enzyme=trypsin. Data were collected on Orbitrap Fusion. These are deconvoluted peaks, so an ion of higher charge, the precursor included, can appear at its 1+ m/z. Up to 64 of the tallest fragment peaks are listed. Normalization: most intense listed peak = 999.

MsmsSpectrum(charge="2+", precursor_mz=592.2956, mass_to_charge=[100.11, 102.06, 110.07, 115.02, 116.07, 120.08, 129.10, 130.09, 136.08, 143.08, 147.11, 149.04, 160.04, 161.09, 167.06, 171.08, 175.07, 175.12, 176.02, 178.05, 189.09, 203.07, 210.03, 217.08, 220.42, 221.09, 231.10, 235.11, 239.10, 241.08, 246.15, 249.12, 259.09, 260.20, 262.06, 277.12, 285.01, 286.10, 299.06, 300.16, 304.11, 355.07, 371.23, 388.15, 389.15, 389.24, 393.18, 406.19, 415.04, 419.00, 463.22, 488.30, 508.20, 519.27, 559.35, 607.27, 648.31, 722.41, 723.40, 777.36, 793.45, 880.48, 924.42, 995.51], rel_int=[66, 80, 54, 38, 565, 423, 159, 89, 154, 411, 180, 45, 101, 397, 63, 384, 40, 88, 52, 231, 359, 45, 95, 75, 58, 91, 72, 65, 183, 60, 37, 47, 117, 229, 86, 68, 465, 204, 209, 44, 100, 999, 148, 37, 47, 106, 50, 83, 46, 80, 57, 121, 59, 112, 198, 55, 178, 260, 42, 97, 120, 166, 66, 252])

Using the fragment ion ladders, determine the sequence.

The precursor is at m/z 592.2956, its charge is 2+, and its neutral mass is 1182.577 Da.

Beginning at water plus a proton (19.018), read the y ions from the C-terminus:
y1 147.11: +128.09 = K
y2 260.20: +113.09 = L/I
y3 389.24: +129.04 = E
y4 488.30: +99.06 = V
y5 559.35: +71.05 = A
y6 722.41: +163.06 = Y
y7 793.45: +71.04 = A
y8 880.48: +87.03 = S
y9 995.51: +115.03 = D
Whole peptide (MH+) minus the last y ion: 188.07 = a mass that would fit G + M, or S + T

b ladder as read from the N-terminus, with a proton (1.007) as the base:
b2 189.09: +188.08 = a mass that would fit S + T
b3 304.11: +115.02 = D

Sequence with mass gaps: [188.08]DSAYAVELK. Leu and Ile weigh the same, so both are written L.

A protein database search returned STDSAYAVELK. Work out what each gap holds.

188.08 = ST (calculated 188.080)
Total: 1182.577 Da calculated, 1182.577 Da from the precursor.

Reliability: 99%
Peak labels: y(1) (147.11), y(2) (260.20), y(3) (389.24), y(4) (488.30), y(5) (559.35), y(6) (722.41), y(7) (793.45), y(8) (880.48), y(9) (995.51), b(2) (189.09), b(3) (304.11), y(1)-H2O (129.10), y(1)-NH3 (130.09), y(3)-H2O (371.23), b(2)-H2O (171.08), b(3)-H2O (286.10), a(2) (161.09), internal-AVE (300.16), internal-SAYA (393.18), internal-YAVE (463.22), immonium E (102.06), immonium Y (136.08)